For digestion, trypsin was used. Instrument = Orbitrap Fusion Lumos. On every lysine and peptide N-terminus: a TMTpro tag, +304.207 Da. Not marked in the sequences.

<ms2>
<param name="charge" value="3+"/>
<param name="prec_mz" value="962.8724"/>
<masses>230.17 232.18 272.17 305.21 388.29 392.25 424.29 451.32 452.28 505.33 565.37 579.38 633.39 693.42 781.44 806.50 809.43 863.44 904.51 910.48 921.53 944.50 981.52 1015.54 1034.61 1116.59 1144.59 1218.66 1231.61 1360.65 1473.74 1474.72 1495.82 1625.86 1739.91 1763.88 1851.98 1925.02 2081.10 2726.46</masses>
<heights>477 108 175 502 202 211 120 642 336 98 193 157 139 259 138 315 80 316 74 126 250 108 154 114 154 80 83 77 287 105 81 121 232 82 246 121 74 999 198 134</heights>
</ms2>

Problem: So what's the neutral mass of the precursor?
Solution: Neutral mass = 3 × (m/z − 1.00728) = 2885.595 Da.

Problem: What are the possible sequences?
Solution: SLQDDSKNENLLDLNQK (confidence 99%)

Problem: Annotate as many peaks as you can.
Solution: whole tag at 305.21 | b1 at 392.25 | y1 at 451.32 | b2 at 505.33 | y2 at 579.38 | b3 at 633.39 | y3 at 693.42 | y4 at 806.50 | b5 at 863.44 | y5-NH3 at 904.51 | y5 at 921.53 | y6 at 1034.61 | b16++ at 1218.66 | b9 at 1625.86 | b10 at 1739.91 | b13 at 2081.10

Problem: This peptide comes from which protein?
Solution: Bridge-like lipid transfer protein family member 2 (Bltp2, Q5SYL3), residues 1841 to 1857.

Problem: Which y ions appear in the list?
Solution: y1, y2, y3, y4, y5 and y6.